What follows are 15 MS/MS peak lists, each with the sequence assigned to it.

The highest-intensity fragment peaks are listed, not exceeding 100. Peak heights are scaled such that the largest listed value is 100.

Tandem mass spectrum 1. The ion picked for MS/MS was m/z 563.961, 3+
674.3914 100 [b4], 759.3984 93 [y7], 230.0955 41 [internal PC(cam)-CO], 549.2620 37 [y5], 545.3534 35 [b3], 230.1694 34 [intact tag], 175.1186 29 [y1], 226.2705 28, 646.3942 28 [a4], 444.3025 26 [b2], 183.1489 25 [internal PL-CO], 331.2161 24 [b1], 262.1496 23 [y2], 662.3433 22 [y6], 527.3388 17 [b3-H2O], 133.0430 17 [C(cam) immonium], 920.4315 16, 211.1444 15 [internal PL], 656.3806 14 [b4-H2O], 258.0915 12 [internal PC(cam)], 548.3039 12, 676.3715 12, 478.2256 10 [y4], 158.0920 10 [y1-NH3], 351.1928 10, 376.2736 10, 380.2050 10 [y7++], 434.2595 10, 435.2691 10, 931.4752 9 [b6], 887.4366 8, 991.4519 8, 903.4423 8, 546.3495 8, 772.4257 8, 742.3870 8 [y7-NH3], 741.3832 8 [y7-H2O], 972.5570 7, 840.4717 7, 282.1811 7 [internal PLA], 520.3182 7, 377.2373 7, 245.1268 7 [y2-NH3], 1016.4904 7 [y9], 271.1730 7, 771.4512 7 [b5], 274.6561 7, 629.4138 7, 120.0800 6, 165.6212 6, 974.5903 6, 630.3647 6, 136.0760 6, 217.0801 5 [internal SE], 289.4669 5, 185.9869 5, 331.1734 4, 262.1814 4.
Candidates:
1) (tmt)-TLTEPC(cam)PLASESR (confidence 99%)
Theoretical neutral mass: 1688.8606 Da | Bonds covered: 11 of 12 | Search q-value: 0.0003

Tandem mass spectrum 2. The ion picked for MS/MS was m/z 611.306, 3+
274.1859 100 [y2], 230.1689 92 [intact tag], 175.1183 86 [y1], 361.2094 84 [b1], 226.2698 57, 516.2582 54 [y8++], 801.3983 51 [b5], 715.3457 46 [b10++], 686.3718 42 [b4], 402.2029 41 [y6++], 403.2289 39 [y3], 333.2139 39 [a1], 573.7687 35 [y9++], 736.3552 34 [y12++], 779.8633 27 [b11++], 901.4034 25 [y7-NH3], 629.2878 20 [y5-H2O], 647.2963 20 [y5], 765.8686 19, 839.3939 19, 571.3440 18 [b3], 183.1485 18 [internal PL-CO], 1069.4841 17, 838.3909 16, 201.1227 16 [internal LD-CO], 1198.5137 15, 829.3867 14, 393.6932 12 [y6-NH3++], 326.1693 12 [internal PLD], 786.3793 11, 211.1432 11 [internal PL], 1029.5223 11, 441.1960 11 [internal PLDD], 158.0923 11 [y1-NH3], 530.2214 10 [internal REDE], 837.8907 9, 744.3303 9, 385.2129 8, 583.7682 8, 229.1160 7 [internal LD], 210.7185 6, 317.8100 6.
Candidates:
1) (tmt)-MPLDDLDREDEVR (confidence 99%)
Theoretical neutral mass: 1830.8985 Da | Bonds covered: 9 of 12 | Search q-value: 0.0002

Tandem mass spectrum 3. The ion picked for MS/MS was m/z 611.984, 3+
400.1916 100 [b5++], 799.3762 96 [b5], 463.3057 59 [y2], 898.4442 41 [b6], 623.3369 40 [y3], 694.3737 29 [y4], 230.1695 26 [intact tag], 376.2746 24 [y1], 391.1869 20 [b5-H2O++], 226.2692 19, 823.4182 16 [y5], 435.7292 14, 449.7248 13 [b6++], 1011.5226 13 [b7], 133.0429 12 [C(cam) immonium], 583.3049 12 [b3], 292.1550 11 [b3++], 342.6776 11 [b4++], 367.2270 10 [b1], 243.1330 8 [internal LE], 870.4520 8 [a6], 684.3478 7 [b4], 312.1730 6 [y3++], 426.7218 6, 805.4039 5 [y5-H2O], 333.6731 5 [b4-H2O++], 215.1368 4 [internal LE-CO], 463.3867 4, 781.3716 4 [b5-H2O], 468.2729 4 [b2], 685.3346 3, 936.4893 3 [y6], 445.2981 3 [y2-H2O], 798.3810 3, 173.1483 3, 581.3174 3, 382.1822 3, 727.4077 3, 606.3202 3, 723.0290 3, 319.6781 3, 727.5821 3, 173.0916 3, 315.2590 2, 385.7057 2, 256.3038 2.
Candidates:
1) (tmt)-HTDTDVLEAC(cam)SK(tmt) (confidence 99%)
Theoretical neutral mass: 1832.9344 Da | Bonds covered: 11 of 11 | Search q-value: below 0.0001

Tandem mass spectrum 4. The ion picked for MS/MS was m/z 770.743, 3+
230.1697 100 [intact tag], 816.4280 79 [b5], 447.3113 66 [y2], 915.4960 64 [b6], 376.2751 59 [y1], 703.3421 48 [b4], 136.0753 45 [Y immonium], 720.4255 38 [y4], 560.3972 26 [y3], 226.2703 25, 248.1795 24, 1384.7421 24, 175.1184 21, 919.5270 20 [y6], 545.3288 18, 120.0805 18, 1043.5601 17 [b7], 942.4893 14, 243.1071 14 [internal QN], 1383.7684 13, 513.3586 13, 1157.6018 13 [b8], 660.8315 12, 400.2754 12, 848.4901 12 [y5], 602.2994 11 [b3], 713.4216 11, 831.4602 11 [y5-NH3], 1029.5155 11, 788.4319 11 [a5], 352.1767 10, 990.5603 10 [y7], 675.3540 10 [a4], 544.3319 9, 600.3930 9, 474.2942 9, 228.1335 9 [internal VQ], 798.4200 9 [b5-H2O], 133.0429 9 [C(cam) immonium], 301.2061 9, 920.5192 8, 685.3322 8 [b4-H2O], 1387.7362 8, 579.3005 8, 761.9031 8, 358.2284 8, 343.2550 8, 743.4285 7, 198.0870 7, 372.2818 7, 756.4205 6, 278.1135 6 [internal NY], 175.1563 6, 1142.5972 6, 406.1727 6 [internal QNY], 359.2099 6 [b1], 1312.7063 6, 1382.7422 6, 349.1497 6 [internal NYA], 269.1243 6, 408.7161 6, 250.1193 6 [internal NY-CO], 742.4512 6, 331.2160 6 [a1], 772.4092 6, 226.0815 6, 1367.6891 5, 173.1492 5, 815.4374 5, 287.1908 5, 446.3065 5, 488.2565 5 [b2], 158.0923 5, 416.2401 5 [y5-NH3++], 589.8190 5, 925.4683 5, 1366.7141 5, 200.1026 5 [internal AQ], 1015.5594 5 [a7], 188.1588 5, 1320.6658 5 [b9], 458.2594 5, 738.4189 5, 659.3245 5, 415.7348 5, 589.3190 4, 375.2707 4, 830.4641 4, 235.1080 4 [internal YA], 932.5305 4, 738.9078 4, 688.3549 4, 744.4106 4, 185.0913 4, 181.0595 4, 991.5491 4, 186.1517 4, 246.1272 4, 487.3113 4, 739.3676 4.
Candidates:
1) (tmt)-EENTLVQNYAAQC(cam)IAK(tmt) (confidence 99%)
Theoretical neutral mass: 2309.2091 Da | Bonds covered: 15 of 15 | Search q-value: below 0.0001

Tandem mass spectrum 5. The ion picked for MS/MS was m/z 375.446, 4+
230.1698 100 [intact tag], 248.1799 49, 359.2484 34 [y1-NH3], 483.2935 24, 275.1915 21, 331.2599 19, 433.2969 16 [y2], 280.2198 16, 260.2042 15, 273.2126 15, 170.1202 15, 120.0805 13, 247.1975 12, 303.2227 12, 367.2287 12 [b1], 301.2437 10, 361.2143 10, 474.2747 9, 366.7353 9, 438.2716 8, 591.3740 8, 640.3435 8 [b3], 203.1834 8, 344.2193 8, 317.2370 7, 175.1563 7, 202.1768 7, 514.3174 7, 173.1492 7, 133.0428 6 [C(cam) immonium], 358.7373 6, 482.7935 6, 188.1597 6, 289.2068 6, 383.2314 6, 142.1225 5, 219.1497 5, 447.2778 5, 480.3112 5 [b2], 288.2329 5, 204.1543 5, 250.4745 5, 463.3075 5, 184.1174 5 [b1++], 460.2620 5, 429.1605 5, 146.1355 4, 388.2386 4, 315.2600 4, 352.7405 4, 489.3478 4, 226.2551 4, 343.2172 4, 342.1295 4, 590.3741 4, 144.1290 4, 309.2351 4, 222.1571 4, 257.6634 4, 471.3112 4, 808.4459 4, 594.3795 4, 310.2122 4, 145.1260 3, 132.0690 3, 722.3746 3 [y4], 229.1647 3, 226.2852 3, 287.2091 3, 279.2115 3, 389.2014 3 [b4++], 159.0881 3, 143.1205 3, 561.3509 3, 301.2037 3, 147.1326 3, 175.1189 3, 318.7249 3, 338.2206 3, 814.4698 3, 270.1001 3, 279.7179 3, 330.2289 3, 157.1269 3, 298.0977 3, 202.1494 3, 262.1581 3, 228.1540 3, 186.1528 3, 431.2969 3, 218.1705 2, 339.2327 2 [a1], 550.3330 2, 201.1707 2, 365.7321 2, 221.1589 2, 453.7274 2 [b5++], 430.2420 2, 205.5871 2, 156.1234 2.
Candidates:
1) (tmt)-HIC(cam)HEC(cam)GK(tmt) (confidence 90%)
Theoretical neutral mass: 1497.7586 Da | Bonds covered: 6 of 7 | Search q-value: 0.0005

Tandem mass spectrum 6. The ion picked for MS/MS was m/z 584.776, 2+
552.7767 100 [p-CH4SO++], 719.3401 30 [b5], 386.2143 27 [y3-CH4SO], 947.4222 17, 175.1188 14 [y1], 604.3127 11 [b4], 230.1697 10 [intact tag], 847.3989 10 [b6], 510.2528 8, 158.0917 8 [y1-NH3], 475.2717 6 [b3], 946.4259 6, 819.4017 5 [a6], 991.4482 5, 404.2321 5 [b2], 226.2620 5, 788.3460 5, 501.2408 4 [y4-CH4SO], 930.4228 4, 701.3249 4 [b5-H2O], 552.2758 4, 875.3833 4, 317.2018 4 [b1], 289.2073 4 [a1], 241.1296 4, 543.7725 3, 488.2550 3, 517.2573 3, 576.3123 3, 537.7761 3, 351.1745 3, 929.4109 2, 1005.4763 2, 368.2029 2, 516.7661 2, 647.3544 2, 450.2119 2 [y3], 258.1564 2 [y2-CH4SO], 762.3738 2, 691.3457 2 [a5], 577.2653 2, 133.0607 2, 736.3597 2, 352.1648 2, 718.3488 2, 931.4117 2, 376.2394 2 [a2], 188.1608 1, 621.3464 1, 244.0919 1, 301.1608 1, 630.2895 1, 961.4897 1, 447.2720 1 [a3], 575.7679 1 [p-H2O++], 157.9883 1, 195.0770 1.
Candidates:
1) (tmt)-SSAEDQM(ox)R (confidence 99%)
Theoretical neutral mass: 1167.5393 Da | Bonds covered: 7 of 7 | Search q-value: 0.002

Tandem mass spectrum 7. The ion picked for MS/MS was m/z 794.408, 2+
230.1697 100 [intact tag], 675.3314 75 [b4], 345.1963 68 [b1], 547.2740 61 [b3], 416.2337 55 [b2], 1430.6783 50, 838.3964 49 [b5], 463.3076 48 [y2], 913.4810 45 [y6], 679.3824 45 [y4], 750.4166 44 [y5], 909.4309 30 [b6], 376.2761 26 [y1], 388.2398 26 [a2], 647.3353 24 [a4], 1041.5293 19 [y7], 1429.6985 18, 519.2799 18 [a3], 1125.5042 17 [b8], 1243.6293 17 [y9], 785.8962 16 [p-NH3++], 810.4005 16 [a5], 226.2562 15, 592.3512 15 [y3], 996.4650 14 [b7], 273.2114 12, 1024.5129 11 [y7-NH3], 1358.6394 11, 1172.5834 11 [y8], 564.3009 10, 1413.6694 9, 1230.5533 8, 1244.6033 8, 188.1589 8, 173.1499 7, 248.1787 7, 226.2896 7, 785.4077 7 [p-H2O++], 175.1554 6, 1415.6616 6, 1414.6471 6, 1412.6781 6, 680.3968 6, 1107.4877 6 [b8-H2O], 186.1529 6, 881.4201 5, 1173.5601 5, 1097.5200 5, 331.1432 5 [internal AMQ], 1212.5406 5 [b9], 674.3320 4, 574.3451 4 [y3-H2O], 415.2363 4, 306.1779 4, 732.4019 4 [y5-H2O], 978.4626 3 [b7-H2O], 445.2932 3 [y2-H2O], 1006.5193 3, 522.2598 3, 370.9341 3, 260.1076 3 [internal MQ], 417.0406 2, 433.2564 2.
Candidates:
1) (tmt)-DAMQYASESK(tmt) (confidence 99%)
Theoretical neutral mass: 1586.8016 Da | Bonds covered: 9 of 9 | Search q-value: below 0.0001

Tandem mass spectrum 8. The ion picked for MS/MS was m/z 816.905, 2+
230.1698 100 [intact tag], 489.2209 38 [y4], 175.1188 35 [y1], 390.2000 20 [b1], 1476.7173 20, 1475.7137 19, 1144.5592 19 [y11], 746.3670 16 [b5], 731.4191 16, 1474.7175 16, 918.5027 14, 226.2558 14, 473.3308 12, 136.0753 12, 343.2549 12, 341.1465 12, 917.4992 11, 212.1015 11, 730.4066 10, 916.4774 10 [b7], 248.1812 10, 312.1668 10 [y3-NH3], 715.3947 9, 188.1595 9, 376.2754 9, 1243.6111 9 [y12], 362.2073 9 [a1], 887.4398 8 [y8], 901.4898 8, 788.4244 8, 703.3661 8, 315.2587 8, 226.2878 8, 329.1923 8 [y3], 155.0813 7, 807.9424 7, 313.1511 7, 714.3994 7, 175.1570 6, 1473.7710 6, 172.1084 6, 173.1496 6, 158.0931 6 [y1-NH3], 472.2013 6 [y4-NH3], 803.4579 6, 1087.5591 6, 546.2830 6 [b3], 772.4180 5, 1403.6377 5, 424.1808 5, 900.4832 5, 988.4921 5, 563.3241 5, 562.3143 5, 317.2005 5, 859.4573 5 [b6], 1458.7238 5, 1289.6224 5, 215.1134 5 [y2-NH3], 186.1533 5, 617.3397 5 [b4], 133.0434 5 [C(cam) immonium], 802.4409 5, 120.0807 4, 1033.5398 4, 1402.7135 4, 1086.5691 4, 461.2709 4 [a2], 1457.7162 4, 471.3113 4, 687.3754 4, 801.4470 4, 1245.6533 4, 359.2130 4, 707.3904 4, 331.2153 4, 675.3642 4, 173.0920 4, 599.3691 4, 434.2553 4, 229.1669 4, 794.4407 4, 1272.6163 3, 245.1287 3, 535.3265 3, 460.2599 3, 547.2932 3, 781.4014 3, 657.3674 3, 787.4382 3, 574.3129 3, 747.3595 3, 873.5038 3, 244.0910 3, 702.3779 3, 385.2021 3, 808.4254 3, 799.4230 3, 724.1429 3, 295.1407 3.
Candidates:
1) (tmt)-C(cam)VGAELGLDC(cam)PGR (confidence 99%)
Theoretical neutral mass: 1631.7963 Da | Bonds covered: 10 of 12 | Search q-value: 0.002

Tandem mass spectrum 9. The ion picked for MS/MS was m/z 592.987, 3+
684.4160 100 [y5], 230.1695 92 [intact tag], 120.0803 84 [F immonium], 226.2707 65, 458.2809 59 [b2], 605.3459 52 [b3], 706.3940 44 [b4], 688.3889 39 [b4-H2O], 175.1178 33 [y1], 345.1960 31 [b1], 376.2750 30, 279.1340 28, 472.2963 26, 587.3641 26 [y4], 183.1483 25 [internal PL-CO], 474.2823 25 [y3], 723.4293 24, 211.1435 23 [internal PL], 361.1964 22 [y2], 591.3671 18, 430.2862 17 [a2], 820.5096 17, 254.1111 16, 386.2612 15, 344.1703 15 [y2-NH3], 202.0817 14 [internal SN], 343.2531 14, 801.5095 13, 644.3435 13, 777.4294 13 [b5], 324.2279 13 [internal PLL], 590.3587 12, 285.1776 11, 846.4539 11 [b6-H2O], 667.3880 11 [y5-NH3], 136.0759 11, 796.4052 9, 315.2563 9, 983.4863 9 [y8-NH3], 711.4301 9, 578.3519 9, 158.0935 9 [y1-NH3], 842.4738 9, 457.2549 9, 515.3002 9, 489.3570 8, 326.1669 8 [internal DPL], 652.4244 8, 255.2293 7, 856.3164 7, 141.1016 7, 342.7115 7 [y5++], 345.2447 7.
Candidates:
1) (tmt)-DLFTASNDPLLWR (confidence 99%)
Theoretical neutral mass: 1775.9409 Da | Bonds covered: 10 of 12 | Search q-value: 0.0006

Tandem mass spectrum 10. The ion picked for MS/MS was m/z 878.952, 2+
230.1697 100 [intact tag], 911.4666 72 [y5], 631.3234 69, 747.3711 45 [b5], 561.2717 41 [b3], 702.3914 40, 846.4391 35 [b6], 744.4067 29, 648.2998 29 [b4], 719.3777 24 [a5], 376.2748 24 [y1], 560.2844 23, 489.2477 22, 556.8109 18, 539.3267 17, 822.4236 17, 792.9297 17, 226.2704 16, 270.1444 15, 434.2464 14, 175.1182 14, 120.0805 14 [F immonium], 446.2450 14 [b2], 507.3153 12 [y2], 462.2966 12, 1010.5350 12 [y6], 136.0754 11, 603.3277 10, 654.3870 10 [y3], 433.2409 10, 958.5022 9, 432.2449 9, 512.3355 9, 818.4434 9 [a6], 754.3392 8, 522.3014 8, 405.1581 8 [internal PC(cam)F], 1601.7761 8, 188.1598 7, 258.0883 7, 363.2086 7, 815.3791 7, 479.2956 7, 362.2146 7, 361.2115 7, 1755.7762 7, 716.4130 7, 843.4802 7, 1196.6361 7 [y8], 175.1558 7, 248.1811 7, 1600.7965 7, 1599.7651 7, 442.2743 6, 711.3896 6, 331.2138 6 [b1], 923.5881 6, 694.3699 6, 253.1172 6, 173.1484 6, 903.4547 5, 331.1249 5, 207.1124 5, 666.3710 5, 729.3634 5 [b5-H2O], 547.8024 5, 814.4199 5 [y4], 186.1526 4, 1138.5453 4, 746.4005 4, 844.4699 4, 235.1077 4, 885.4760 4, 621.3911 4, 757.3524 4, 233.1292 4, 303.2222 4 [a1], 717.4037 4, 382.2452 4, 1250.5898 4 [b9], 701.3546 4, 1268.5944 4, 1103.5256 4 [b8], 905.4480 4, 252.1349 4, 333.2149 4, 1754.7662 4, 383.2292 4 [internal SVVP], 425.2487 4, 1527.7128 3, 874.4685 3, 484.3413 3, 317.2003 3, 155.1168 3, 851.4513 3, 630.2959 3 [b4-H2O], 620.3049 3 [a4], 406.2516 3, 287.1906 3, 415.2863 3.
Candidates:
1) (tmt)-TDDSVVPC(cam)FMK(tmt) (confidence 99%)
Theoretical neutral mass: 1755.8941 Da | Bonds covered: 10 of 10 | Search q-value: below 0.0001

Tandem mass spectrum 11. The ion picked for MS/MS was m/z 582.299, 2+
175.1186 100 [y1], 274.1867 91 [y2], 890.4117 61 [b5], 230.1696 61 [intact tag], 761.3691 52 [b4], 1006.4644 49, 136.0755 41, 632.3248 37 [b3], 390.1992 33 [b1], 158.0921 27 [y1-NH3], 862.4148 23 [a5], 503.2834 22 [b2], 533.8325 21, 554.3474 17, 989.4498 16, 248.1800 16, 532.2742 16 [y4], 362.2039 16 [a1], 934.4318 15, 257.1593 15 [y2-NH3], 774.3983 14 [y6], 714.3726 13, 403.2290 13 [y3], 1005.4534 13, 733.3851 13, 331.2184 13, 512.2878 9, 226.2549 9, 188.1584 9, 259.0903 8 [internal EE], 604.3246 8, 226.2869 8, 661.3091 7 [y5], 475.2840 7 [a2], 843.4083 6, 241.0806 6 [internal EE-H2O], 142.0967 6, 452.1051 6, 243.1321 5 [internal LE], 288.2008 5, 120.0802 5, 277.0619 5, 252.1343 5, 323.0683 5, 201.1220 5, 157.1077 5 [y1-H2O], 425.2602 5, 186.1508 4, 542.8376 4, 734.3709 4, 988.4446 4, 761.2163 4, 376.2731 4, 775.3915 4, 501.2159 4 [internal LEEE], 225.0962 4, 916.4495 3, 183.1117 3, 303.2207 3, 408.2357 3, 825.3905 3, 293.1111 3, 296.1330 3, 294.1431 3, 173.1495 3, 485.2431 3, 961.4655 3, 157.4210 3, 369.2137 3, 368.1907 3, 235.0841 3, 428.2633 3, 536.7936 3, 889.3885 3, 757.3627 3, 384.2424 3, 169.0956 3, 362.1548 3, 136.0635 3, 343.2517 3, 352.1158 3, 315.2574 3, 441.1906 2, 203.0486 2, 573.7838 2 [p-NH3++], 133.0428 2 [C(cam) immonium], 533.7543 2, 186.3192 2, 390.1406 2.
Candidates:
1) (tmt)-C(cam)LEEEVR (confidence 99%)
Theoretical neutral mass: 1162.5855 Da | Bonds covered: 6 of 6 | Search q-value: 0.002

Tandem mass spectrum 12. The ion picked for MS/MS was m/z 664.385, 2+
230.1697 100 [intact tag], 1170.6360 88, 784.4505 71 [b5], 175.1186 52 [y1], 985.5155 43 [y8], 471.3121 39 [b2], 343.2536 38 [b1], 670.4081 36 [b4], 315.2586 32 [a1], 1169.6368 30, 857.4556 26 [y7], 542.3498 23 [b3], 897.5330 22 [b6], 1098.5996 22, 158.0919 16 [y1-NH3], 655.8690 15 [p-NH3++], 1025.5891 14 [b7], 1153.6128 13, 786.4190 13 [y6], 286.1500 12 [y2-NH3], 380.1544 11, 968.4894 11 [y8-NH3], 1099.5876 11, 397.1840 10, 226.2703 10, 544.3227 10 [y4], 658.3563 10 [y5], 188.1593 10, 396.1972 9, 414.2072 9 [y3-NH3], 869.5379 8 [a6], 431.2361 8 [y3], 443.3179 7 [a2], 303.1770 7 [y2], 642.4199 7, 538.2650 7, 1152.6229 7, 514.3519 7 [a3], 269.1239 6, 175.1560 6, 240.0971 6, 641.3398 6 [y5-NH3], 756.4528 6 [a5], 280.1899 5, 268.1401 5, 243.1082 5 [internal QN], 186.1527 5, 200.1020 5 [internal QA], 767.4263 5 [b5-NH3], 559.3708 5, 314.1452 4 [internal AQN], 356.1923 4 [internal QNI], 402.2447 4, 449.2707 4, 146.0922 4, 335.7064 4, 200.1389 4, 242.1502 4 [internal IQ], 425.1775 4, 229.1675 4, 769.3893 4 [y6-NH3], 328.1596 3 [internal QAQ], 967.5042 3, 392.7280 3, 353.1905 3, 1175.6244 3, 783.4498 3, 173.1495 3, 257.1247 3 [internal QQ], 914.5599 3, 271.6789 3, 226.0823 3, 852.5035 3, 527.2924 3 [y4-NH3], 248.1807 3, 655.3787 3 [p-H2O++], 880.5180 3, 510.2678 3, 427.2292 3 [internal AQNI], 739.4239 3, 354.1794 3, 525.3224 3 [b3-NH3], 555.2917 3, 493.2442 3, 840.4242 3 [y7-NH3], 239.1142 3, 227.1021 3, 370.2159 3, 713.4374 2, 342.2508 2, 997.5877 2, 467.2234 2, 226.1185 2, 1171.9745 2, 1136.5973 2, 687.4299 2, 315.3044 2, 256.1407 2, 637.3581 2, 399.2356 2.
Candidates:
1) (tmt)-LQAQNIQQR (confidence 99%)
Theoretical neutral mass: 1326.7571 Da | Bonds covered: 8 of 8 | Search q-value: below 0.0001

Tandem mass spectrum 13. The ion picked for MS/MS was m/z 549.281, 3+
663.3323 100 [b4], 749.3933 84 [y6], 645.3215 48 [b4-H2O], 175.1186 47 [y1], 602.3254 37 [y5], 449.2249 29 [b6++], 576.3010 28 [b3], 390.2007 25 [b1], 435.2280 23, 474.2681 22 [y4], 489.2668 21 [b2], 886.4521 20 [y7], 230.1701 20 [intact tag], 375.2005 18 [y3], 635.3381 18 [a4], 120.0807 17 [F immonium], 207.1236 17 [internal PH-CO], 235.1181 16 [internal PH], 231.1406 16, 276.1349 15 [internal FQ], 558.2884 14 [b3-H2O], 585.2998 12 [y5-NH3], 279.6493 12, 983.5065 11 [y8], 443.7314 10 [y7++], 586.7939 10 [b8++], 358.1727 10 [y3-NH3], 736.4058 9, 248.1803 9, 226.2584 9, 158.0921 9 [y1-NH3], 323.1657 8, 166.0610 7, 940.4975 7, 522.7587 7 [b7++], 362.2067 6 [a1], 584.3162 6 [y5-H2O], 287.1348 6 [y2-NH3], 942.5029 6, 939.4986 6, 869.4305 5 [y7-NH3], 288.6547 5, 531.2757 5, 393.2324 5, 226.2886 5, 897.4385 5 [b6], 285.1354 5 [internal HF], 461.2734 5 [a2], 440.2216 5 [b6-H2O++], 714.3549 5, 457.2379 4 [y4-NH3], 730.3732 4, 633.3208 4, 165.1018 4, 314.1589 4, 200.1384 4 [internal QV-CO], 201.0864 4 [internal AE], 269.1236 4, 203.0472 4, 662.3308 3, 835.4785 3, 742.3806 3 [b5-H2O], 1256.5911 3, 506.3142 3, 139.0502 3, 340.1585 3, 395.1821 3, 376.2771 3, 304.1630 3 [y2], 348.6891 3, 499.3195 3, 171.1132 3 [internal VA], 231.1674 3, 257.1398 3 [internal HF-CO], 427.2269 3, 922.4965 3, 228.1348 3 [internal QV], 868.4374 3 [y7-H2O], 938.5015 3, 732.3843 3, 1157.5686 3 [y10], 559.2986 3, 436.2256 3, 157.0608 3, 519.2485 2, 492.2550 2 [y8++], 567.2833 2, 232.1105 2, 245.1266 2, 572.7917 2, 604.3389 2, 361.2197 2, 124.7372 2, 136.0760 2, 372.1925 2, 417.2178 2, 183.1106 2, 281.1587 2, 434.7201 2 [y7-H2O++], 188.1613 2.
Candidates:
1) (tmt)-C(cam)VSSPHFQVAER (confidence 99%)
Theoretical neutral mass: 1644.8245 Da | Bonds covered: 11 of 11 | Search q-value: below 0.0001

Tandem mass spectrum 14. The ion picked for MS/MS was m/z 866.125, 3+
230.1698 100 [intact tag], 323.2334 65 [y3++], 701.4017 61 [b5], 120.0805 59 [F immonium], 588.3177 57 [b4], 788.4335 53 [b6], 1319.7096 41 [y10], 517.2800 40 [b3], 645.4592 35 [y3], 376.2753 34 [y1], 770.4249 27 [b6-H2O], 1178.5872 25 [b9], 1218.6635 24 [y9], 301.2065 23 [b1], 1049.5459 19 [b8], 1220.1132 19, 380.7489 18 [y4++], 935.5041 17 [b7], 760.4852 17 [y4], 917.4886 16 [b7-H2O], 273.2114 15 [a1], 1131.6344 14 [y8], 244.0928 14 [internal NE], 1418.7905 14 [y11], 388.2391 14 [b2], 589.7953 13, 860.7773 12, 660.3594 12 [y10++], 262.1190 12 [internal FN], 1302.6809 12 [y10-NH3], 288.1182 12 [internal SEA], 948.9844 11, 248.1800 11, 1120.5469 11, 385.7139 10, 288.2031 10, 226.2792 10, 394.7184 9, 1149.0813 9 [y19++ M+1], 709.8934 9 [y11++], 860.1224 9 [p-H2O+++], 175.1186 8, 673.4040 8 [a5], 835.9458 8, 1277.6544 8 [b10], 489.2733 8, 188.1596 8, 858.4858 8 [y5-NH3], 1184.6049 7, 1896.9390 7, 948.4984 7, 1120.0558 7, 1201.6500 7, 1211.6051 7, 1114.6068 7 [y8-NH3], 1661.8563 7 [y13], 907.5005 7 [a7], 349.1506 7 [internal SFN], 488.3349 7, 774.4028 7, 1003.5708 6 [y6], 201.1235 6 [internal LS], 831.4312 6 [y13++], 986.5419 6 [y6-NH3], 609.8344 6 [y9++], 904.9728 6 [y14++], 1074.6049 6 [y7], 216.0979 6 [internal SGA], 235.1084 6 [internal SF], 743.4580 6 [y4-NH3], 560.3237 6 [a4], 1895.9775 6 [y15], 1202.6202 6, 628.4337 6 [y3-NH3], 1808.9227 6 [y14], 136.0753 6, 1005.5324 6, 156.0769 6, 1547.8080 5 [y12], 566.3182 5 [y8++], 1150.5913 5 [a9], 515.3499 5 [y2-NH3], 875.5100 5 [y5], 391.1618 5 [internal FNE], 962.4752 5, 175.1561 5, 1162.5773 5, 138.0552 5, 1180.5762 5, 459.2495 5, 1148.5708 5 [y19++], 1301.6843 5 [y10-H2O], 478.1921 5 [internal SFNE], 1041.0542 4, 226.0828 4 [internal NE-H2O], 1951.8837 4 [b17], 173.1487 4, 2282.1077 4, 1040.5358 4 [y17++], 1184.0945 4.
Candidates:
1) (tmt)-ASEALSFNEVTSGAQDDLRK(tmt) (confidence 99%)
Theoretical neutral mass: 2595.3546 Da | Bonds covered: 18 of 19 | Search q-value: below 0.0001

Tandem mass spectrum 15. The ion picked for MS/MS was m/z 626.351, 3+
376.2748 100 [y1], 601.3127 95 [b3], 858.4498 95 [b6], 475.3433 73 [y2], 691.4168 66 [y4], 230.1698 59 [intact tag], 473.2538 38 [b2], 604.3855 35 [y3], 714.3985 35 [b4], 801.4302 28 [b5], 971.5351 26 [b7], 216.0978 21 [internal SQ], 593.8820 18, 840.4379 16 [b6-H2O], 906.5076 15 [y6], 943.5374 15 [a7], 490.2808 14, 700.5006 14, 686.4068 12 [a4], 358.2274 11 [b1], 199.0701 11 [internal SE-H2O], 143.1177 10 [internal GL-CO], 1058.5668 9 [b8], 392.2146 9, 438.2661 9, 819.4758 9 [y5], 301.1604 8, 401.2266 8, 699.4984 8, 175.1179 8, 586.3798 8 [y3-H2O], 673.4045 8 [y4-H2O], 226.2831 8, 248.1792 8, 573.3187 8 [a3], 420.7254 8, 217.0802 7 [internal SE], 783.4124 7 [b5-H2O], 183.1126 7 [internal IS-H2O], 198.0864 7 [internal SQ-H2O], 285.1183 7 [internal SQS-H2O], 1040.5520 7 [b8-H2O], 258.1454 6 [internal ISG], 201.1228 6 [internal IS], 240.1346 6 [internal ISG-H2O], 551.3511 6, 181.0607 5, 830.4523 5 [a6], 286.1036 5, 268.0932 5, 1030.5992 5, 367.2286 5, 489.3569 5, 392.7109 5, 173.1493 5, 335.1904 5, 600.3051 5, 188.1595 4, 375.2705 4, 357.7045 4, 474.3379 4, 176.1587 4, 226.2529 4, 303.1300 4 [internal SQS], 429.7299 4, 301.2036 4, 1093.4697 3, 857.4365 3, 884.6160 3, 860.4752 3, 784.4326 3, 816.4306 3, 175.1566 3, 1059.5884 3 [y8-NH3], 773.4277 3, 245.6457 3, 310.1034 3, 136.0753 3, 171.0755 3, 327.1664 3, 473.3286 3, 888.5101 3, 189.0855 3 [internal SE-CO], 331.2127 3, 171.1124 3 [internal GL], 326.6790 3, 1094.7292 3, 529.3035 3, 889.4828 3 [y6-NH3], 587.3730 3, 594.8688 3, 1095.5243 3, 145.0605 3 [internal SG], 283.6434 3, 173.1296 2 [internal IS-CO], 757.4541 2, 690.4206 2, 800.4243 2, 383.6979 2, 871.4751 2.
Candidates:
1) (tmt)-QDQISGLSQSEVK(tmt) (confidence 99%)
Theoretical neutral mass: 1876.0308 Da | Bonds covered: 12 of 12 | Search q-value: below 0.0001

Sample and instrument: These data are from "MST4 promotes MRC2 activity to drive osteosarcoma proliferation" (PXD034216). The analysed material came from Homo sapiens. Conditions of this sample: strain: SaOS-2; material: osteosarcoma cells; tmt mix: MST4 overexpression and empty vector control, three replicates each. Enzymatic digestion was performed using trypsin. Instrument: Orbitrap Fusion; fragmentation: HCD.